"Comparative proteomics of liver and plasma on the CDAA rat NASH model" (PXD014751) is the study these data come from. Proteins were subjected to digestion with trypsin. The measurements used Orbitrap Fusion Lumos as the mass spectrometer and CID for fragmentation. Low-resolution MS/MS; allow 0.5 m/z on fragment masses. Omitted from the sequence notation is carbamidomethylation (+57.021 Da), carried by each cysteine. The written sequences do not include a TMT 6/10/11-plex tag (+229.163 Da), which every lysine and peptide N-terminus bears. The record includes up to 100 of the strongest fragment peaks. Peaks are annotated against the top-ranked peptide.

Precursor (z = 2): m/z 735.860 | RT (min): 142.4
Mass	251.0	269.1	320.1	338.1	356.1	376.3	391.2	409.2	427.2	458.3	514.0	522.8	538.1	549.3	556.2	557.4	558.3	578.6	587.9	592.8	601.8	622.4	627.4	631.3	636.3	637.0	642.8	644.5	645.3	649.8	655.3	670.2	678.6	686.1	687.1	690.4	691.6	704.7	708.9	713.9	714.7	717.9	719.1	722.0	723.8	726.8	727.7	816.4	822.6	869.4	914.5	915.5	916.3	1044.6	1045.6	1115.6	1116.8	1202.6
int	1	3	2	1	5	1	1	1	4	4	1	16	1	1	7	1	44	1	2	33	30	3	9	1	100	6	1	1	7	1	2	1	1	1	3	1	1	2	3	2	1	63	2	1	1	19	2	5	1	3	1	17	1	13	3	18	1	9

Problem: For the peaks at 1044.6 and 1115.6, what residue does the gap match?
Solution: With a residue mass of 71.0, alanine (A) matches the gap of 71.0.

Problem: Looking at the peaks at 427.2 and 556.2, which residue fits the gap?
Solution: Spacing 129.0 -> glutamate (E), residue mass 129.0.

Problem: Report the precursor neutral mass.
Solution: With 1.00728 as the proton mass, (m/z − 1.00728) × 2 = 1469.705 Da.

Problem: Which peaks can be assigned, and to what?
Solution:
269.1  y2
356.1  y3
427.2  y4
458.3  b2
556.2  y5
557.4  y5 M+1
655.3  y6
726.8  precursor-H2O++
816.4  b5
915.5  b6
916.3  b6 M+1
1044.6  b7
1045.6  b7 M+1
1115.6  b8
1116.8  b8 M+1
1202.6  b9

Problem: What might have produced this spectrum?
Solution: IDTQEVEASSY
Estimated confidence: confident

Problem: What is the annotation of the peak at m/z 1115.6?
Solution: mz=1115.6; ion=b8; description=the first 8 residues (IDTQEVEA), charge 1+

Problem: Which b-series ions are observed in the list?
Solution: b2, b5, b6, b7, b8 and b9.

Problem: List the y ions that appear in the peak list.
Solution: y2, y3, y4, y5 and y6.